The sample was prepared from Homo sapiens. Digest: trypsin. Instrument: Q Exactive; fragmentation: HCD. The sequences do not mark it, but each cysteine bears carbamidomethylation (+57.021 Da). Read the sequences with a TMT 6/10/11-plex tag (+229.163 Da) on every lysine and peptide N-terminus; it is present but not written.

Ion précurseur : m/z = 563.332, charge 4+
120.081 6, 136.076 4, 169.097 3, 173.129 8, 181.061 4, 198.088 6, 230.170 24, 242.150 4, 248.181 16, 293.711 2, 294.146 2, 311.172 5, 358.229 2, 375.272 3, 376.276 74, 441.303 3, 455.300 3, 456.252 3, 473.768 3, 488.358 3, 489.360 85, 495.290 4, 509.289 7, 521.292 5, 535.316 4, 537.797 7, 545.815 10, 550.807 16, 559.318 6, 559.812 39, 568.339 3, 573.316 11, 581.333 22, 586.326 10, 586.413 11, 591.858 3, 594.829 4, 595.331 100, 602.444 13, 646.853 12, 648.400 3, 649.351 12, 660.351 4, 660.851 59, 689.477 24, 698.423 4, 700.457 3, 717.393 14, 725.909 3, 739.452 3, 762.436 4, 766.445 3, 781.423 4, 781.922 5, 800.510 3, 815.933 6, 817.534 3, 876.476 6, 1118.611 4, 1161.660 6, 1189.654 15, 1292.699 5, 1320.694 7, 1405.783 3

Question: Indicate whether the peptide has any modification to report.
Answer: None to report.

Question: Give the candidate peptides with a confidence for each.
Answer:
#1 QARPTYATAMLQSLLK, confident

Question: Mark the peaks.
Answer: 136.076 -> imm(Y), 230.170 -> cleaved tag, 242.150 -> int. LQ, 358.229 -> b1, 376.276 -> y1, 473.768 -> b6 2+, 489.360 -> y2, 509.289 -> b7 2+, 550.807 -> b8-H2O 2+, 559.812 -> b8 2+, 568.339 -> b3-NH3, 586.326 -> b9-H2O 2+, 595.331 -> b9 2+, 602.444 -> y3, 660.851 -> b10 2+, 689.477 -> y4, 717.393 -> b11 2+, 725.909 -> y11-NH3 2+, 766.445 -> b5-NH3, 781.423 -> b12 2+, 781.922 -> b12 2+ isotope, 800.510 -> y5-NH3, 815.933 -> b13-H2O 2+, 817.534 -> y5, 1118.611 -> b8, 1161.660 -> a9, 1189.654 -> b9, 1292.699 -> a10, 1320.694 -> b10

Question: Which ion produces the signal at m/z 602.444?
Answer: m/z 602.444, ion y3, the last 3 residues (LLK), charge 1+.

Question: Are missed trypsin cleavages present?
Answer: Count: 0.

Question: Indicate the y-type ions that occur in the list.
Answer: y1, y2, y3, y4 and y5.